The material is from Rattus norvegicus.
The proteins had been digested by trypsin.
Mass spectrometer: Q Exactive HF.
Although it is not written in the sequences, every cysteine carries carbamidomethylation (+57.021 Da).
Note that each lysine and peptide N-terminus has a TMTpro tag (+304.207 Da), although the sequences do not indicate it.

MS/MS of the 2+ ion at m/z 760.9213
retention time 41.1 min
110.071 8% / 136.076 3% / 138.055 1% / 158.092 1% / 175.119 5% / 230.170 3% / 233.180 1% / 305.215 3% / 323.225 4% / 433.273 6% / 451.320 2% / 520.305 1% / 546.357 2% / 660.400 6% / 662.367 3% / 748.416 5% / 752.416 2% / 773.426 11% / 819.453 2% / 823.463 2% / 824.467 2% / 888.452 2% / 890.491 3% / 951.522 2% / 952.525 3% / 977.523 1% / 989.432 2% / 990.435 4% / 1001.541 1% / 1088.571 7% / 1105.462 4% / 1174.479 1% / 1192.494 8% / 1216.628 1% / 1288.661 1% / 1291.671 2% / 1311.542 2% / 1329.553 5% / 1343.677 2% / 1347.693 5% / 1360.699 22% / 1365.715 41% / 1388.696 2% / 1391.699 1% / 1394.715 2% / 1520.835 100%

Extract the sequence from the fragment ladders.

For precursor m/z 760.9213 and charge 2+: neutral mass 1519.828 Da.

y series from the C-terminal end, starting value H2O + H+ (19.018):
y1 175.119: +156.101 = R
y(n) 773.426: +598.307 = a stretch of undetermined residues
y(n) 888.452: +115.026 = D
y(n) 1001.541: +113.089 = L/I
y(n) 1088.571: +87.030 = S
From the final y ion to the whole peptide (MH+): 432.26 = Q with the terminal +304.21

Stepping through the b ions from the N-terminus, beginning from a proton (1.007):
b1 433.273: +432.266 = Q with the terminal +304.21
b2 520.305: +87.032 = S
b4 748.416: +228.111 = possibly D + L/I, or E + V, or M + P
b5 819.453: +71.037 = A
b6 890.491: +71.038 = A
b7 977.523: +87.032 = S

Across the two ladders, b 977.523 to the complement of y 175.119: 369.20 = a stretch of undetermined residues

Combined: QSLDAAS[369.20]R. These steps give only the mass of each gap. L is written for L/I.

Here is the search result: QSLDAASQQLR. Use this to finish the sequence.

QQL weighs 369.201, for the gap of 369.20.
Calculated mass 1519.828 Da; observed 1519.828 Da.

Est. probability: 0.99
Interpreted peaks: 158.092 (y1-NH3), 175.119 (y1), 305.215 (cleaved tag), 433.273 (b1), 520.305 (b2), 748.416 (b4), 773.426 (y7), 819.453 (b5), 888.452 (y8), 890.491 (b6), 977.523 (b7), 1001.541 (y9), 1088.571 (y10), 1520.835 (parent)
Likely co-fragmented peptide: QLNYQHSDGSYSTFGDR (3+, m/z 760.36): 546.357 (b2), 660.400 (b3), 823.463 (b4), 951.522 (b5), 989.432 (y9)